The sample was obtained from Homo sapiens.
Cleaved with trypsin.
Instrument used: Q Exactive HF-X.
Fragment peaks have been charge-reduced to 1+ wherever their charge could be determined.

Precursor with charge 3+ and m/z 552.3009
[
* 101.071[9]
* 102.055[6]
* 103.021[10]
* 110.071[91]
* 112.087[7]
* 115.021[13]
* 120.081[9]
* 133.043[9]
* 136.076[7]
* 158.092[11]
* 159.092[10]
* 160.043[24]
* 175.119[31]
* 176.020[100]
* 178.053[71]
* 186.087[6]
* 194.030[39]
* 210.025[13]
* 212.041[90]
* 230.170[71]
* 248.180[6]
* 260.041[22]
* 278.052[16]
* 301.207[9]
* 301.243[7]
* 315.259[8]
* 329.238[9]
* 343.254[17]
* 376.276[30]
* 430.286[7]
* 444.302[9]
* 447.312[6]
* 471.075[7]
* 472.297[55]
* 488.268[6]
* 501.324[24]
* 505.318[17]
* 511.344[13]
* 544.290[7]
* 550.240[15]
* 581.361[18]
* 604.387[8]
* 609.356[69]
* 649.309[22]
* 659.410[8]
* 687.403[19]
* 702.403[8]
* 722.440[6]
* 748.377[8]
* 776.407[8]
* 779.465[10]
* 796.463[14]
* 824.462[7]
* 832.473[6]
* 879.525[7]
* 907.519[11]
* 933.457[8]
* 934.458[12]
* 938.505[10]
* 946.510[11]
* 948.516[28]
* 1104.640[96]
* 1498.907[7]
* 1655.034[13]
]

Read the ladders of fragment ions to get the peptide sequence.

From precursor m/z 552.3009 and charge 3+, the neutral mass comes to 1653.881 Da.

The y series is read from the C-terminus and starts from water plus a proton (19.018):
y1 175.119: +156.101 = R
y? 550.240: +375.121 = a gap, left open
y? 649.309: +99.069 = V
y? 748.377: +99.068 = V
y? 933.457: +185.080 = tentatively A + N, or G + Q, order unknown
Step from the final y ion to the whole peptide (MH+): 721.43 = a gap, left open

Reading the b ions from the N-terminus, with a proton (1.007) as the start:
b1 343.254: +342.247 = L/I with the terminal +229.16
b2 472.297: +129.043 = E
b3 609.356: +137.059 = H
b4 722.440: +113.084 = L/I
b5 779.465: +57.025 = G
b6 907.519: +128.054 = Q

Partial sequence: [TMT6plex]-LEHLGQVV<gap 375.121>R. Mass does not tell L from I, so L stands for either.

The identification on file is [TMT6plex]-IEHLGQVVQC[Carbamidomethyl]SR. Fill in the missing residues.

QC[Carbamidomethyl]S weighs 375.121, for the gap of 375.121.
Total: 1653.882 Da calculated, 1653.881 Da from the precursor.

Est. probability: 99%
Fragment annotation: 110.071 = immonium H, 230.170 = intact tag, 609.356 = b3, 472.297 = b2, 175.119 = y1, 649.309 = y5, 581.361 = a3, 343.254 = b1, 550.240 = y4, 907.519 = b6, 158.092 = y1-NH3, 779.465 = b5, 133.043 = immonium C(cam), 101.071 = immonium Q, 444.302 = a2, 315.259 = a1, 748.377 = y6, 933.457 = y8, 879.525 = a6, 112.087 = immonium R-NH3, 102.055 = immonium E, 722.440 = b4